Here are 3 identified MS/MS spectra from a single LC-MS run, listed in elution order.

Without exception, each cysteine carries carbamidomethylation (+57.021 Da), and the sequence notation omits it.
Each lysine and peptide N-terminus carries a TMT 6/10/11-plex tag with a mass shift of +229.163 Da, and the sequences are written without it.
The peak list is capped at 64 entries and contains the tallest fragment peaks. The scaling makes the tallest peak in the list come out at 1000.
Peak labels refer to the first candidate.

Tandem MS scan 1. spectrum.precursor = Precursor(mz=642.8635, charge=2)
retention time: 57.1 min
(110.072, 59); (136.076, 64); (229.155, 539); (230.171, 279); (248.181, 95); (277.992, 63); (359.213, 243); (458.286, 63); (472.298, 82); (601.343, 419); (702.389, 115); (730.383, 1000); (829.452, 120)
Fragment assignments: 229.155 [y2] | 230.171 [whole tag] | 359.213 [b1] | 472.298 [b2] | 601.343 [b3] | 702.389 [a4] | 730.383 [b4] | 829.452 [b5]
Best match: ELEEVVQPI
How sure: confident, 99%
Explained intensity: 89%
Termini: one end was not made by the enzyme

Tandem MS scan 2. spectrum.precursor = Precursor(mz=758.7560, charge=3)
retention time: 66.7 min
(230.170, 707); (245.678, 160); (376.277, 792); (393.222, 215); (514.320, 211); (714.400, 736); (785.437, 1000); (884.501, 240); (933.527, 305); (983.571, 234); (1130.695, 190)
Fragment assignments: 230.170 [whole tag] | 376.277 [y1] | 514.320 [b4] | 714.400 [b6] | 785.437 [b7] | 884.501 [b8] | 933.527 [y6] | 983.571 [b9]
Best match: GAGVAEAVVVVCPMETVK
How sure: probable, 90%
Explained intensity: 88%
Termini: one end was not made by the enzyme

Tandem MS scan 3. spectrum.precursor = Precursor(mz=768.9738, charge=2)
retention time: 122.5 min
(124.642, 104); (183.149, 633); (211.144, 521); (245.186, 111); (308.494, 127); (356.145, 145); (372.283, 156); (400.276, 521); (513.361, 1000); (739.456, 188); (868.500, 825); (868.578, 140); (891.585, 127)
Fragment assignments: 183.149 [int LP-CO] | 211.144 [int LP] | 245.186 [y2] | 356.145 [int PEE] | 372.283 [a2] | 400.276 [b2] | 513.361 [b3] | 739.456 [b5] | 868.500 [b6]
Best match: GLLPEELTPLIL
How sure: probable, 90%
Explained intensity: 89%
Termini: one end was not made by the enzyme

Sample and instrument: Organism: Danio rerio. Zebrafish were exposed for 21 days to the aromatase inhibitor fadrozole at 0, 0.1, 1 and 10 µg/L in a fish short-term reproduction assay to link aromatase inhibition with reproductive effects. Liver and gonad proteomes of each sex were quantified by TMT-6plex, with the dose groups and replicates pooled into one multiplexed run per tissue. Experimental condition: material: liver; time: 21 days exposure. Proteolysis was carried out with trypsin. For these measurements the instrument was Q Exactive.